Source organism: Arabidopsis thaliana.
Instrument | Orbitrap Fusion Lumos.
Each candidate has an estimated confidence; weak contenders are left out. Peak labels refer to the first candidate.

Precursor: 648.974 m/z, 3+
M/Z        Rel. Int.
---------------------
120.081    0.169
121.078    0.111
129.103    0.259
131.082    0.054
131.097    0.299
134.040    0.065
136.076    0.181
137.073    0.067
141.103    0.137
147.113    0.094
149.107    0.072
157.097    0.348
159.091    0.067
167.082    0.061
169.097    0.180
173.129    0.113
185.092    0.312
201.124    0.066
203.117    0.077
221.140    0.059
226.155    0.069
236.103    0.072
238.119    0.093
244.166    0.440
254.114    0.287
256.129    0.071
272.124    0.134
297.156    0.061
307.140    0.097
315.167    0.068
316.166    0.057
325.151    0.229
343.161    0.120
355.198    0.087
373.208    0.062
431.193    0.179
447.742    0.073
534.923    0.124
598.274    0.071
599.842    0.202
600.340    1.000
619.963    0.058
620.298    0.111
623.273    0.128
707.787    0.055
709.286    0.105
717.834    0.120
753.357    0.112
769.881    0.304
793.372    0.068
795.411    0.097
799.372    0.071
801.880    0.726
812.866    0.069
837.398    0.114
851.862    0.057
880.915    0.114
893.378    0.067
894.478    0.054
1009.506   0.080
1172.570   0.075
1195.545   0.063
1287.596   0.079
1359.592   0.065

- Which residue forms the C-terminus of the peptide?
  K, lysine.

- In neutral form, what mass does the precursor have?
  Multiplying (m/z − 1.00728) by 3 gives a neutral mass of 1943.900 Da.

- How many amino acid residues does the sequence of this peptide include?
  A total of 17 residues.

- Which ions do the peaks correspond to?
  147.113 y1, 244.166 y2, 373.208 y3, 795.411 y6, 894.478 y7, 447.742 y7++, 1009.506 y8, 1172.570 y9, 1287.596 y10, 717.834 y11++, 753.357 y12++, 801.880 y13++, 837.398 y14++, 880.915 y15++, 619.963 y16+++, 185.092 b2, 272.124 b3, 343.161 b4, 129.103 y1-H2O, 226.155 y2-H2O, 355.198 y3-H2O, 769.881 y13-CH4SO++, 793.372 y13-NH3++, 167.082 b2-H2O, 254.114 b3-H2O, 325.151 b4-H2O, 157.097 a2, 315.167 a4, 141.103 AP-CO internal, 169.097 AP internal, 238.119 PSA-H2O internal, 256.129 PSA internal, 316.166 PAF internal, 431.193 PAFD internal, 709.286 PAFDYD internal, 120.081 imm. F, 136.076 imm. Y, 620.298 y16+++ 13C

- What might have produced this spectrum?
  SPSAPAFDYDVM[+15.9949]FKEPK
Confidence in the match: confident, 99%
Next best: none